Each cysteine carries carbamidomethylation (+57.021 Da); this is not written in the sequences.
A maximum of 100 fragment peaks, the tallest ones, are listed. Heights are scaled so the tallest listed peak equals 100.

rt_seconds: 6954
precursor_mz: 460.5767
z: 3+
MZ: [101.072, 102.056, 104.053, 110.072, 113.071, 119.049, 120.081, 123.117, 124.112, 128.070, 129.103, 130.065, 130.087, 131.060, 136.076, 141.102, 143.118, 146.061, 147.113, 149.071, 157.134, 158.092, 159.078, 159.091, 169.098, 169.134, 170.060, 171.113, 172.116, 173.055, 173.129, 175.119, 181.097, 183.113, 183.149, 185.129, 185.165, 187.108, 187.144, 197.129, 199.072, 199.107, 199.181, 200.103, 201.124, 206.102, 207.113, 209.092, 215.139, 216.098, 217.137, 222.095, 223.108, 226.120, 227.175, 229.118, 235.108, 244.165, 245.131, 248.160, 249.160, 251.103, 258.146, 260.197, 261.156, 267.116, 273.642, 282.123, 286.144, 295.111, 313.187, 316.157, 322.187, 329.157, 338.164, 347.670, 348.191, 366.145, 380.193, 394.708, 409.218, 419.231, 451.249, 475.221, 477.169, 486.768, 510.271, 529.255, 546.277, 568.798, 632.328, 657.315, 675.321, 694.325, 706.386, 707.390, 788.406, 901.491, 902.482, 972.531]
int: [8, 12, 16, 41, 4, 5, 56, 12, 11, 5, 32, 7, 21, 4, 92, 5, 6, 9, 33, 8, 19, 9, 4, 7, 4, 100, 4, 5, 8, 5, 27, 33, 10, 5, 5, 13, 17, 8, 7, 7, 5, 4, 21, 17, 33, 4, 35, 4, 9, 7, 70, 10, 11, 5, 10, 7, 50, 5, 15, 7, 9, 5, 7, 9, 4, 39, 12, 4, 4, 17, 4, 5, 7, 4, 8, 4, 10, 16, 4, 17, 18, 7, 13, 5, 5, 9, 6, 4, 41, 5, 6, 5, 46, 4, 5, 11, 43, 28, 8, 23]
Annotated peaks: 175.119: y(1) +R, 322.187: y(2) +F, 409.218: y(3) +S, 546.277: y(4) +H, 273.642: y(4) 2+, 675.321: y(5) +E, 338.164: y(5) 2+, 788.406: y(6) +L, 394.708: y(6) 2+, 901.491: y(7) +L, 451.249: y(7) 2+, 972.531: y(8) +A, 486.768: y(8) 2+, 245.131: b(2) +IM, 158.092: y(1)-NH3, 529.255: y(4)-NH3, 657.315: y(5)-H2O, 329.157: y(5)-H2O 2+, 217.137: a(2), 157.134: internal AL-CO, 185.129: internal AL, 199.181: internal LL-CO, 207.113: internal YA-CO, 227.175: internal LL, 235.108: internal YA, 267.116: internal MY-CO, 295.111: internal MY, 348.191: internal YAL, 380.193: internal LEH, 102.056: Imm-E, 104.053: Imm-M, 110.072: Imm-H, 120.081: Imm-F, 136.076: Imm-Y
Suggested sequence: IMYALLEHSFR (very strong, 99%)
Mods: none
Monoisotopic mass: 1378.7067 Da
Precursor mass error: +1.1 ppm
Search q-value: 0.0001
Measured neutral mass: 1378.708 Da
Order taken from the database: I1-M2

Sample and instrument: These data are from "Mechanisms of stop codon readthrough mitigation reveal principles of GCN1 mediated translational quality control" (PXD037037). The study covers Caenorhabditis elegans and Homo sapiens. Digestion was done with trypsin. Tandem mass spectra were obtained on Q Exactive HF by means of HCD fragmentation.